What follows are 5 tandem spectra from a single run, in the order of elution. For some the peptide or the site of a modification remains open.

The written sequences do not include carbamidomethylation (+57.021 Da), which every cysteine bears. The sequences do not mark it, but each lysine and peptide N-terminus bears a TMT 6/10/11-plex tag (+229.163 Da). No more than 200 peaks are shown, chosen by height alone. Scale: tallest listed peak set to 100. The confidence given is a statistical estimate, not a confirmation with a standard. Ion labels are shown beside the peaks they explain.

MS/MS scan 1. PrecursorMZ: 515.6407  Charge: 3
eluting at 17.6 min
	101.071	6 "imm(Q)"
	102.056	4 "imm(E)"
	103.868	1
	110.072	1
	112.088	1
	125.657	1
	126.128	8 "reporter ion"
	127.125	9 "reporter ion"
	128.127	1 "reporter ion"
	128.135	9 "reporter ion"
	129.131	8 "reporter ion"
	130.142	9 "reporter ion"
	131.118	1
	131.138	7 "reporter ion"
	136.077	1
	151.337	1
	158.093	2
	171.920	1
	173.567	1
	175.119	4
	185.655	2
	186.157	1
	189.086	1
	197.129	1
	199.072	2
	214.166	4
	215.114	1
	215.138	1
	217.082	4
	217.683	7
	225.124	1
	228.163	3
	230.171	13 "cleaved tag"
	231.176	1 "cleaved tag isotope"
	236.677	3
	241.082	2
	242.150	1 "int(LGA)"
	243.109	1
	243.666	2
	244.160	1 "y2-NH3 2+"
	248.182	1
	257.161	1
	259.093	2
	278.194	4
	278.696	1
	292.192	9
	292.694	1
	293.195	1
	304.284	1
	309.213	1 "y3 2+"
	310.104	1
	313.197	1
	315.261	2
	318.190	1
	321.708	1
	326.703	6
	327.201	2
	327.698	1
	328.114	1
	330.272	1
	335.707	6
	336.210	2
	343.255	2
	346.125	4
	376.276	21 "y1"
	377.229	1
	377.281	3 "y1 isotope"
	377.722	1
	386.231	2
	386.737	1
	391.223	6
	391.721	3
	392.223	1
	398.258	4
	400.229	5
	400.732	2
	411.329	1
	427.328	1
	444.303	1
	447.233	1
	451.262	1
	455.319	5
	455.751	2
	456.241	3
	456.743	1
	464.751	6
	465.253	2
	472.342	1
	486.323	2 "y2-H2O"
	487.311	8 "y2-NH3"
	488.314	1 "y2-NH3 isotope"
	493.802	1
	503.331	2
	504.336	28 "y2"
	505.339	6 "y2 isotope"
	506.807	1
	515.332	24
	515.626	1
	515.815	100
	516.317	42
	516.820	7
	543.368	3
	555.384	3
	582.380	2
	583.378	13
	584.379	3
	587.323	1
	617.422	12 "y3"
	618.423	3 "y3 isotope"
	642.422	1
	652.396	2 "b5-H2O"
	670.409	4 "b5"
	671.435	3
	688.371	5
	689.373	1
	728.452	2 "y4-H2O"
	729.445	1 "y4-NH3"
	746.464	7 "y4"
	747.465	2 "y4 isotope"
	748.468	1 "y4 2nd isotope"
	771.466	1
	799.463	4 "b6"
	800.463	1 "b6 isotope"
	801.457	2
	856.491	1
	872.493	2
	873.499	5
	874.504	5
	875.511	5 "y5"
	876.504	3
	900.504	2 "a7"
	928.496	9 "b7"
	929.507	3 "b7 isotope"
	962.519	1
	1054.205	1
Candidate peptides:
- AQLGAEELQK - firm, 99%
Formula: C62[13C]8H119N15[15N]2O21
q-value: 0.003
Neutral mass: 1543.900 Da
Cleavage: one end was not made by the enzyme

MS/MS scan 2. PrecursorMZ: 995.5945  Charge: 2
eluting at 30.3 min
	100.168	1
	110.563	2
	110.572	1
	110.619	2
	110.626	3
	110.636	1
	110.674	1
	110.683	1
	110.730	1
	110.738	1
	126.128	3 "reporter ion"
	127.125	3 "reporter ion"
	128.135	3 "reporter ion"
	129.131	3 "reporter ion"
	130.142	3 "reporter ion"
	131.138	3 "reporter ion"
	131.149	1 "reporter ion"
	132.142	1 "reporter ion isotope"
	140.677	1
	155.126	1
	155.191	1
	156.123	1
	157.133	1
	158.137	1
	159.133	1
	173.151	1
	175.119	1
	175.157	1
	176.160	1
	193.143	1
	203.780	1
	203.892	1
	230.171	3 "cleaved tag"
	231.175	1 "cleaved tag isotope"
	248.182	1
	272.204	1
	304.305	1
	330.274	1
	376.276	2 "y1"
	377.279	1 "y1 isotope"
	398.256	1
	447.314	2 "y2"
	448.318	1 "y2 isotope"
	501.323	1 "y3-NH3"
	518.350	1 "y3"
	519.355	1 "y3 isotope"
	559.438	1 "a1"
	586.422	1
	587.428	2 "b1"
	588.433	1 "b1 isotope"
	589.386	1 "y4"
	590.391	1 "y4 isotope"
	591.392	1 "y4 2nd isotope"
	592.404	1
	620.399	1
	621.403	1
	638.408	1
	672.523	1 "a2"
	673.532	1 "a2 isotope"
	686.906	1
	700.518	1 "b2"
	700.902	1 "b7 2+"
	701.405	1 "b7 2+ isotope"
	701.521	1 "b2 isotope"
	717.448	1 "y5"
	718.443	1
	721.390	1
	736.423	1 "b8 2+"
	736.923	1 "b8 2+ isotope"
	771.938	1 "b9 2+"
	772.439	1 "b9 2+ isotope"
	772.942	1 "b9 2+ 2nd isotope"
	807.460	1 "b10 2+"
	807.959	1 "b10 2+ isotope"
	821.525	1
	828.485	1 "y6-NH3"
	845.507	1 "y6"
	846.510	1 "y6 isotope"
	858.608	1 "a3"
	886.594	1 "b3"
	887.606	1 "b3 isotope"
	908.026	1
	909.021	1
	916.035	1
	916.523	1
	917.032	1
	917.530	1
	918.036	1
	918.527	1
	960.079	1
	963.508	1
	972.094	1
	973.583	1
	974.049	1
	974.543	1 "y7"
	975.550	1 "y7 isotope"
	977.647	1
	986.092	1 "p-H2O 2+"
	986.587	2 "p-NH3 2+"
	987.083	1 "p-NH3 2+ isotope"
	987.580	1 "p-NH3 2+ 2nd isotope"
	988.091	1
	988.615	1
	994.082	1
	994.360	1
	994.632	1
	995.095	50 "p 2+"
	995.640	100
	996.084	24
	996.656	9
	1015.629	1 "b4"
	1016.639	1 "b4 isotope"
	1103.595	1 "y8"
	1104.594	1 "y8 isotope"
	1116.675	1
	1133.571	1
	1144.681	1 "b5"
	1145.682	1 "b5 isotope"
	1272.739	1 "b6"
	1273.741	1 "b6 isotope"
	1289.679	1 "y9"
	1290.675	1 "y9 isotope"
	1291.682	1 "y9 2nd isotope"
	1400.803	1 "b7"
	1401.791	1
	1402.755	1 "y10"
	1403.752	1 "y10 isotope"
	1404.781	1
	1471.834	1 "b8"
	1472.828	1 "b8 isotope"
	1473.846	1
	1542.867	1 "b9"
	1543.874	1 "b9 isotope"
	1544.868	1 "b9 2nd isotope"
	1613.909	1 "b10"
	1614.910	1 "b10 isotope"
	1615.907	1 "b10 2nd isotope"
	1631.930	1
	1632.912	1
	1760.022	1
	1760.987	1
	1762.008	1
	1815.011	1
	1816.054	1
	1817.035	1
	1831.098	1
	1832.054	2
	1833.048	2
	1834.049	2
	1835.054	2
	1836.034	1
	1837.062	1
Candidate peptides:
- KLWEEQQAAAK via the M+1 peak - firm, 99%
Formula: C82[13C]12H152N19[15N]3O24
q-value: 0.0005
Neutral mass: 1989.174 Da (M+1 peak)

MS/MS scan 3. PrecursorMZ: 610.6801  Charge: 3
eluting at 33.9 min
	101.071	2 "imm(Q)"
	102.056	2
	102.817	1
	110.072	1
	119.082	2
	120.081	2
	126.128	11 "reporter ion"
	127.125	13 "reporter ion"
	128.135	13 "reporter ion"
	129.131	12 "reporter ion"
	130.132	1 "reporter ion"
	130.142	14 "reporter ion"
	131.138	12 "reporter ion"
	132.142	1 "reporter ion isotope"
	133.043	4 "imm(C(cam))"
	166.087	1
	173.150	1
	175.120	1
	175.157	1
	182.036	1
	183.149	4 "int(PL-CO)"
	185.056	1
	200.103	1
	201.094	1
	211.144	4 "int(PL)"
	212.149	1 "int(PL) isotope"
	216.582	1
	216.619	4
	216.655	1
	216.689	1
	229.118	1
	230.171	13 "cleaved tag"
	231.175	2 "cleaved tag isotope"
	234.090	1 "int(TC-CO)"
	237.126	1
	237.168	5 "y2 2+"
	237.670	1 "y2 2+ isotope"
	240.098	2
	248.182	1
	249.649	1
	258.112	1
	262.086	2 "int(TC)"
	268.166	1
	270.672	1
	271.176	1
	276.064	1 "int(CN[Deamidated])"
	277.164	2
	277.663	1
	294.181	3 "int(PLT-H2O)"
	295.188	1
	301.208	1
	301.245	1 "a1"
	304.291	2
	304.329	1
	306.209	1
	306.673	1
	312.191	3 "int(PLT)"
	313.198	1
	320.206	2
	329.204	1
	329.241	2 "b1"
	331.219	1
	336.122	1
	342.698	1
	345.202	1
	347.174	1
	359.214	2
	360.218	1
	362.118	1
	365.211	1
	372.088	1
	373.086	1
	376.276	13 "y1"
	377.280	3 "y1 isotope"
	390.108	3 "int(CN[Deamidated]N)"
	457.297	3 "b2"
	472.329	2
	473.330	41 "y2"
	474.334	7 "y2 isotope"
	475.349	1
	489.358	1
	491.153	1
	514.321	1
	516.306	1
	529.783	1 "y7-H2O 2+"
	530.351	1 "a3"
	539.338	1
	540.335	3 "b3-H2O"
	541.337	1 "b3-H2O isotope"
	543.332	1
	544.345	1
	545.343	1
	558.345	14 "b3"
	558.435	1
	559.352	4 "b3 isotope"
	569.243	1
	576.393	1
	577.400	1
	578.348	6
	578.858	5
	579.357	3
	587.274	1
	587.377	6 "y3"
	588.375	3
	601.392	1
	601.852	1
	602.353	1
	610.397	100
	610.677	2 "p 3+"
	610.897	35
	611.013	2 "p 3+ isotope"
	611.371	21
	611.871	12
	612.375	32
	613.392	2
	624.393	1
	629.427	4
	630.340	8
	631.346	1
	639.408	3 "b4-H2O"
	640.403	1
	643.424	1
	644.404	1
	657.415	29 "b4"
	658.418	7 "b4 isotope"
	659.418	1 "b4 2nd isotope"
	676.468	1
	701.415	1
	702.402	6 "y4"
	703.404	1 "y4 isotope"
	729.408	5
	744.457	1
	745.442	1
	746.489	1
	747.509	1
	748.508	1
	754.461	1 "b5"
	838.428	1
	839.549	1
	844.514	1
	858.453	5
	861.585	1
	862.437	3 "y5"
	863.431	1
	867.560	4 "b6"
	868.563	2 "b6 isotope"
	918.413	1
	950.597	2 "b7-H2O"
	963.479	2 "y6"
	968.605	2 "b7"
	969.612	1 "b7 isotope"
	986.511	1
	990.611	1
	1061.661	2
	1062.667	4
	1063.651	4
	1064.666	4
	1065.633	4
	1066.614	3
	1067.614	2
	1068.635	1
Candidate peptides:
- VQTVPLTCN[Deamidated]NPK - good, 95%
Formula: C74[13C]8H138N18[15N]2O24S
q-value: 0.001
Neutral mass: 1829.018 Da

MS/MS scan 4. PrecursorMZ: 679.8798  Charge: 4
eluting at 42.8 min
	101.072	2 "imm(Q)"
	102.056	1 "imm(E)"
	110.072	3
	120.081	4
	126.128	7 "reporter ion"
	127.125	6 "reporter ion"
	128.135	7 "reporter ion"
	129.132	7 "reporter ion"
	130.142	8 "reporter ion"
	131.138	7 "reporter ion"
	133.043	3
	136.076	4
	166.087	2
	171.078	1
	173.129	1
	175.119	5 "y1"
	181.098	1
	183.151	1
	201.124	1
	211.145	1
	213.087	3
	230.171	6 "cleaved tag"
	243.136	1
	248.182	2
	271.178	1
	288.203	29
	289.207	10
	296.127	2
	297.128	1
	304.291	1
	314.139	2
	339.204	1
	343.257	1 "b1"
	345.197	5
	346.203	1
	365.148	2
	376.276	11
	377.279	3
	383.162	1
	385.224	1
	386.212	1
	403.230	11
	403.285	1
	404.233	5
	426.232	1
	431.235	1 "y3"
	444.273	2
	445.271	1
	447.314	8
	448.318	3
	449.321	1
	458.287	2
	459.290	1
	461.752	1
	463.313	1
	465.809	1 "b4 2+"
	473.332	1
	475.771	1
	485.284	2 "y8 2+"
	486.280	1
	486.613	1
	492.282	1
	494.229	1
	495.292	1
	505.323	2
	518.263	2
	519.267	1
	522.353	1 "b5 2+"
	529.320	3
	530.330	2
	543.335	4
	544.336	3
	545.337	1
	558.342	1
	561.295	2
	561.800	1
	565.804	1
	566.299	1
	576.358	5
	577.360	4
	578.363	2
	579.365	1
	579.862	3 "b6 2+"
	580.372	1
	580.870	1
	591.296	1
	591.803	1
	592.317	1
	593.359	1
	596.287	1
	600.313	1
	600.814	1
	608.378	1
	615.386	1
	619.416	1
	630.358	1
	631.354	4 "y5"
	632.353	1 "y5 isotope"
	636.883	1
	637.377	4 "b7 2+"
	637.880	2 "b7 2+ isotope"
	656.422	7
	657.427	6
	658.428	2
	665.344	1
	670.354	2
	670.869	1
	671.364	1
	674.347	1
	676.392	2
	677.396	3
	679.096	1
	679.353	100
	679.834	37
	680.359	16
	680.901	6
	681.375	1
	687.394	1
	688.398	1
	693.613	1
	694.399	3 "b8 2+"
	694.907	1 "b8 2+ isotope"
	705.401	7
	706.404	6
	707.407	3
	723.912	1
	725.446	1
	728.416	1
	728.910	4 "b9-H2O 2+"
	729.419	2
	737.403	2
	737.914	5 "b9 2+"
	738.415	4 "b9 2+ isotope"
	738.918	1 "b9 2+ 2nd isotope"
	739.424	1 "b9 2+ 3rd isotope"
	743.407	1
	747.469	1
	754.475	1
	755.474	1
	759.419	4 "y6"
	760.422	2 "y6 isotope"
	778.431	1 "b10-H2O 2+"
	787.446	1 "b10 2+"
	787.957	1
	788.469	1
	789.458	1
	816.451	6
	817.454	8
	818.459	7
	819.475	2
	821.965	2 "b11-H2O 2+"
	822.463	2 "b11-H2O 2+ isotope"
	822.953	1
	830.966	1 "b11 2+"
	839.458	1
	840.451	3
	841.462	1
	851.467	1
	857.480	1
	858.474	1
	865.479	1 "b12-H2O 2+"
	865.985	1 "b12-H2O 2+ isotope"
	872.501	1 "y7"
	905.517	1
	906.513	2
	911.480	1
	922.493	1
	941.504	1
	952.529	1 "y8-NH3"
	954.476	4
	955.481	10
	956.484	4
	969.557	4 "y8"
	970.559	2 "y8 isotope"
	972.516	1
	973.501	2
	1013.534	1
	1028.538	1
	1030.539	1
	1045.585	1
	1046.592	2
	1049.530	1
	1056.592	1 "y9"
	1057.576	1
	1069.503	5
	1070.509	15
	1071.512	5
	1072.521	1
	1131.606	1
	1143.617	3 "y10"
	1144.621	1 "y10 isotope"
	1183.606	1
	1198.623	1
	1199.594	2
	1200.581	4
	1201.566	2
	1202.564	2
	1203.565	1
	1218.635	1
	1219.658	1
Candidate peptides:
- LKETIDN[Deamidated]NSVSSPLQSLQQR - good, 90%
- LKETIDNN[Deamidated]SVSSPLQSLQQR - speculative, 5%
Formula: C110[13C]8H200N30[15N]2O40
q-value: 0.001
Neutral mass: 2715.490 Da

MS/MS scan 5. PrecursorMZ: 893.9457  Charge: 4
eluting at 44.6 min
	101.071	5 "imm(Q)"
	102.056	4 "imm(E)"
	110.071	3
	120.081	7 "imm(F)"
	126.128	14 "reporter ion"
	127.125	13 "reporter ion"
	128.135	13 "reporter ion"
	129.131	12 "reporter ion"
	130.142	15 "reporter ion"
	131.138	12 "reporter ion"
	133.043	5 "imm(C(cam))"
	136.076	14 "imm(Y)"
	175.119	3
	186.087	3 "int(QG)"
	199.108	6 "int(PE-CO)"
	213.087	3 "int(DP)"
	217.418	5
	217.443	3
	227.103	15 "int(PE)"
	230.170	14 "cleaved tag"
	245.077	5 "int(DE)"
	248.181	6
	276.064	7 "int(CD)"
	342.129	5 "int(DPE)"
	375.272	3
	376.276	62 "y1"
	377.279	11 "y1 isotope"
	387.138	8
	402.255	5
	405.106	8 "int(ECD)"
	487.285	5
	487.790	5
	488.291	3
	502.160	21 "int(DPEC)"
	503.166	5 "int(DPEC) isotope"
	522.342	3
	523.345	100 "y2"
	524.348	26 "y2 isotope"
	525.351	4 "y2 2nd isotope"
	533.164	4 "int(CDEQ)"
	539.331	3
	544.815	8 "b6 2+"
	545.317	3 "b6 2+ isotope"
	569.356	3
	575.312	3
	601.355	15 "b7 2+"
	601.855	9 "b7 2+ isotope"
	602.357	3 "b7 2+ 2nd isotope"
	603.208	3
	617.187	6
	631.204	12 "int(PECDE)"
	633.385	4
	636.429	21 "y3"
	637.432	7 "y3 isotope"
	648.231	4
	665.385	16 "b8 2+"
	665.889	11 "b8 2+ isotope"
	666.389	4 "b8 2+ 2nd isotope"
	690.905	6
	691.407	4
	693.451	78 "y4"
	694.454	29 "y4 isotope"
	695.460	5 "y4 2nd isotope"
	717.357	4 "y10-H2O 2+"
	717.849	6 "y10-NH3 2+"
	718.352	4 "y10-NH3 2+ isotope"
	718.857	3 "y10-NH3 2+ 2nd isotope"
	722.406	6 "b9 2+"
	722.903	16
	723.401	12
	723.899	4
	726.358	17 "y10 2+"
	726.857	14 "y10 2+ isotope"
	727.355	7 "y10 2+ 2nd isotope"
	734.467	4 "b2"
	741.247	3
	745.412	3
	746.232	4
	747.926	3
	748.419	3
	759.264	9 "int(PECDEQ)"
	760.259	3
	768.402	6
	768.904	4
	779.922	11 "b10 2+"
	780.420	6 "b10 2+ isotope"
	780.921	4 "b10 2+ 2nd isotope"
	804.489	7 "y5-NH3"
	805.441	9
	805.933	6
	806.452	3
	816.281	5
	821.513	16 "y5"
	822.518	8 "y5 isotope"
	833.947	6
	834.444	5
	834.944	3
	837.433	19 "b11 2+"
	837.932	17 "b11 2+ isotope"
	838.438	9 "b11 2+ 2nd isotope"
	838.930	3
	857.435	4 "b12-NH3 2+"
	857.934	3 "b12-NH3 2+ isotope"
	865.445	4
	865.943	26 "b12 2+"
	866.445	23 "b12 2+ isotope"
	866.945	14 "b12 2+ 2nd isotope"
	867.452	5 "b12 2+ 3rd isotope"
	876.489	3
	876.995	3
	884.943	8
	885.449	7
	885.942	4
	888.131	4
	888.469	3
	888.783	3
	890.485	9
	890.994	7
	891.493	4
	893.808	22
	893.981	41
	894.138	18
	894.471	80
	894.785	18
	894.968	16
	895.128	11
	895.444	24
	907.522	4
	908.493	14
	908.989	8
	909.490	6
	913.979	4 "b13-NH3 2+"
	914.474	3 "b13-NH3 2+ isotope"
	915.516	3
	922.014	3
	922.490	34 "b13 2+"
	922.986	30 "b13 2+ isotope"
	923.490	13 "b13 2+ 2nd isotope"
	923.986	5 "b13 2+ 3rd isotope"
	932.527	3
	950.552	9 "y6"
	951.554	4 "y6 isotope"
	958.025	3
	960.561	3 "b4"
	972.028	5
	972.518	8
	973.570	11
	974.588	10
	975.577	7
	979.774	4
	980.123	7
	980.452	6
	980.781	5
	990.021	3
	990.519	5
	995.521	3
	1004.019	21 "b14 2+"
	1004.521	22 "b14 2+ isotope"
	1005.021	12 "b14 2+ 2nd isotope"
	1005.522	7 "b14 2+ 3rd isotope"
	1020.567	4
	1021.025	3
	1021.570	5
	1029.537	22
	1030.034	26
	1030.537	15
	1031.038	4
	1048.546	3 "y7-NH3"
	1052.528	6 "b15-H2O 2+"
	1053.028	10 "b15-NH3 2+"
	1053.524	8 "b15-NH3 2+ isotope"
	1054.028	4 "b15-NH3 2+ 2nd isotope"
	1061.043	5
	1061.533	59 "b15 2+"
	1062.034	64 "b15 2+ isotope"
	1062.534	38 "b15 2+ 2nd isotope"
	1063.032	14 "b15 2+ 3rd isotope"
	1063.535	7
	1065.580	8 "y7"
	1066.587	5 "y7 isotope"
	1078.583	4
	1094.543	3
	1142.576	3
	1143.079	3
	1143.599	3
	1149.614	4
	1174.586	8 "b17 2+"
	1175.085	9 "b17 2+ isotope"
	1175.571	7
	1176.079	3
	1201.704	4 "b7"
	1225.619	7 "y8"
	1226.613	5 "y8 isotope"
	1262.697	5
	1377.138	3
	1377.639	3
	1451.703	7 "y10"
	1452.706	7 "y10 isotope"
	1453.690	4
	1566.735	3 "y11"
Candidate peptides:
- M[Oxidation]KPEGAIQNN[Deamidated]DGLYDPECDEQGLFK - tentative, 50%
- M[Oxidation]KPEGAIQN[Deamidated]NDGLYDPECDEQGLFK - tentative, 45%
Neutral mass: 3571.754 Da

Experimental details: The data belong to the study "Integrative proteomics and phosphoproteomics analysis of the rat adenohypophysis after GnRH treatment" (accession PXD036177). This one is from Rattus norvegicus. Sample conditions: material: adenohypophysis; multiplexed conditions: negative control and GnRH (gonadorelin) treated. Peptides were generated by digestion with trypsin. Precursors were fragmented using HCD; instrument: Q Exactive HF.